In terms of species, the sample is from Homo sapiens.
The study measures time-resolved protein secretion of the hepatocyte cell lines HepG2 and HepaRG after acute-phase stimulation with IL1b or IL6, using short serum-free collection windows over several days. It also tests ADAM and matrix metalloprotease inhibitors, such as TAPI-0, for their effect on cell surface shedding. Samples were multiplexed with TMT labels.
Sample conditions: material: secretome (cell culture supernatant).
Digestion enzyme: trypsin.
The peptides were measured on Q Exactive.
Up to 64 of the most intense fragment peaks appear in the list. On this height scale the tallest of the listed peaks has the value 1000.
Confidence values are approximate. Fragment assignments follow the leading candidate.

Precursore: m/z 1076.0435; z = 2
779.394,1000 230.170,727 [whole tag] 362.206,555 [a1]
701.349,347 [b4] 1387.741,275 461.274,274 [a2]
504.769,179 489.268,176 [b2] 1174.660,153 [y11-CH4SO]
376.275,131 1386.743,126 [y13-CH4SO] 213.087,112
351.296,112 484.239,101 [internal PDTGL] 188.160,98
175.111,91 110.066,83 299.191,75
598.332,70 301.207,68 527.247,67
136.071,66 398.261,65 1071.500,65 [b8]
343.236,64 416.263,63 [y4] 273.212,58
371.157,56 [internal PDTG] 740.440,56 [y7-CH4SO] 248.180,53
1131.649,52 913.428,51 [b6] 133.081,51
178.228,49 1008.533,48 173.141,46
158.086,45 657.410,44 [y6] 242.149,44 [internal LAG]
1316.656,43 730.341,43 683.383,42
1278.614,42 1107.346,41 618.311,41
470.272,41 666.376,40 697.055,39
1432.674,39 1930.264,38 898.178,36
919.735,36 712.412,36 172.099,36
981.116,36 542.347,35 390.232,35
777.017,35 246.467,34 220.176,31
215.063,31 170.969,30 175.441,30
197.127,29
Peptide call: [+229.1629]-C[+57.0215]VPDPDTGLYM[+15.9949]LQLAGR - 0.90
PTMs: a TMT 6/10/11-plex tag on the N-terminus, carbamidomethylation on C1 and oxidation on M11
Chemical formula: C90[13C]4H152N23[15N]O29S2
Mass error: +1.0 ppm
Share of listed intensity explained: 42%
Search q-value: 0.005
Protein: Epiplakin (EPPK1, P58107)
Neutral mass: 2150.072 Da